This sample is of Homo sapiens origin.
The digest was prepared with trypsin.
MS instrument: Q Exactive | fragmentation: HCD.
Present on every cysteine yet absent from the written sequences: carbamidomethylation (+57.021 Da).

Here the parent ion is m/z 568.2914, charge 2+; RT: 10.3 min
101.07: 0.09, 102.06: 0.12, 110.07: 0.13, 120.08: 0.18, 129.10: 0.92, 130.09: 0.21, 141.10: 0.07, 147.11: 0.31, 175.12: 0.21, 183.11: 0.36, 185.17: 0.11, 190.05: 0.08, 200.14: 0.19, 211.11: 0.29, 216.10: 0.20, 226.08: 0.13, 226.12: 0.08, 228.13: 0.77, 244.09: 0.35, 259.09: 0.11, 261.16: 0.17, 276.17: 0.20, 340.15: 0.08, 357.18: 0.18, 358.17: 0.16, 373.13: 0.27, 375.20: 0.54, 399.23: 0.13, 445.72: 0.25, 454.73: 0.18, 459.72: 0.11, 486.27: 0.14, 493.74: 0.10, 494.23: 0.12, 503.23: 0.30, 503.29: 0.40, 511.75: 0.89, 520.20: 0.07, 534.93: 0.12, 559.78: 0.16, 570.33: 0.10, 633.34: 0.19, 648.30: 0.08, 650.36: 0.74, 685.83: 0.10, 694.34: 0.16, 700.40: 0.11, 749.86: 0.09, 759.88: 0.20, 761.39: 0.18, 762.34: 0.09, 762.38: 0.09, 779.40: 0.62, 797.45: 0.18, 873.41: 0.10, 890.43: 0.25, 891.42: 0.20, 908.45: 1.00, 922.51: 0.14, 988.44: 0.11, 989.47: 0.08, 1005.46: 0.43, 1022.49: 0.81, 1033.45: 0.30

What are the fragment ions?
147.11,y_1
261.16,y_2
375.20,y_3
503.29,y_4
650.36,y_5
779.40,y_6
908.45,y_7
454.73,y_7++
1022.49,y_8
511.75,y_8++
228.13,b_2
357.18,b_3
989.47,b_8
129.10,y_1-H2O
130.09,y_1-NH3
358.17,y_3-NH3
486.27,y_4-NH3
633.34,y_5-NH3
762.38,y_6-NH3
890.43,y_7-H2O
891.42,y_7-NH3
445.72,y_7-H2O++
1005.46,y_8-NH3
503.23,y_8-NH3++
211.11,b_2-NH3
340.15,b_3-NH3
200.14,a_2
559.78,parent-NH3++
216.10,int NE-CO
226.08,int NE-H2O
244.09,int NE
259.09,int EE
276.17,int FK
373.13,int NEE
520.20,int NEEF
102.06,immonium E
120.08,immonium F

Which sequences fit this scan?
INEEFKNNK (0.99)